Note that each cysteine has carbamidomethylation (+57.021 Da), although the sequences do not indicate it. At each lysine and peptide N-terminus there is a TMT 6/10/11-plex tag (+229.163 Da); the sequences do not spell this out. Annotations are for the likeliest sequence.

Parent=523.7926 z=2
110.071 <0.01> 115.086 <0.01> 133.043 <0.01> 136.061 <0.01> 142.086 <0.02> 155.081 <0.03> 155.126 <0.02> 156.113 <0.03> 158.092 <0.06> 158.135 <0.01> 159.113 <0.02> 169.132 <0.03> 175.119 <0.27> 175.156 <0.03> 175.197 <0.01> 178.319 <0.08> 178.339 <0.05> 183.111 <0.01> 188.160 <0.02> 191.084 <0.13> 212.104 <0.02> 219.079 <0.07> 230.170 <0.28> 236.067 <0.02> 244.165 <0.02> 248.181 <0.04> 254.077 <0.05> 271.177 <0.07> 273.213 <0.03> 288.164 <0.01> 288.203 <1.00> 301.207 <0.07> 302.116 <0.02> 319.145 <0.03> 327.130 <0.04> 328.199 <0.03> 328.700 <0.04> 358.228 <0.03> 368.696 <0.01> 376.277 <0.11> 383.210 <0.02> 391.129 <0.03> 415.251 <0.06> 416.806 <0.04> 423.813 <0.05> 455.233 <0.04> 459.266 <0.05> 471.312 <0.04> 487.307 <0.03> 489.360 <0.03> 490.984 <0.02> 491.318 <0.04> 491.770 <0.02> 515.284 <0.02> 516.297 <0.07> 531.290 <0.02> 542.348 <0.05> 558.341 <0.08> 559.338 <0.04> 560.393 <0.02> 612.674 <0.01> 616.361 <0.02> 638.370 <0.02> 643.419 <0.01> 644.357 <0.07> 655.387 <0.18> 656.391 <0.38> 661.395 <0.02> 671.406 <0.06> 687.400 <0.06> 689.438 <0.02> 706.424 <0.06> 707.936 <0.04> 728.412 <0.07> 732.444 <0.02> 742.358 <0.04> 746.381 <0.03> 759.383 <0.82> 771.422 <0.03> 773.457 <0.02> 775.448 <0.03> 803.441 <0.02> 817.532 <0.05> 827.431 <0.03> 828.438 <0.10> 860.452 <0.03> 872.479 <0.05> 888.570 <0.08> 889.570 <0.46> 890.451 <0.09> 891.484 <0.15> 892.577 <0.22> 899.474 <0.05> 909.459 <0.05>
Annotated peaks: 175.119 y(1) | 288.203 y(2) | 531.290 y(4) | 746.381 y(6) | 301.207 b(1) | 415.251 b(2) | 516.297 b(3) | 644.357 b(4) | 759.383 b(5) | 158.092 y(1)-NH3 | 271.177 y(2)-NH3 | 742.358 b(5)-NH3 | 273.213 a(1) | 616.361 a(4) | 515.284 prec-NH3²⁺ | 230.170 tag ion
Top candidate: ANTQDLR
Est. probability: 0.99
PTMs: only the fixed ones
Molecular formula: C40[13C]4H76N13[15N]O15
Matched intensity: 42%
Bond coverage: 6 of 6
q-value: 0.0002
Protein match: Rho-associated protein kinase 1 (ROCK1, Q13464)
Position in protein: 1022-1028
Taxon: Homo sapiens
Precursor neutral mass: 1045.571 Da

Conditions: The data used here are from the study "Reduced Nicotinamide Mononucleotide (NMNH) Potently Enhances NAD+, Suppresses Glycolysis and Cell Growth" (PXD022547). This one is from Homo sapiens. Peptides were generated by digestion with trypsin. Run on Orbitrap Fusion Lumos, fragmented with HCD.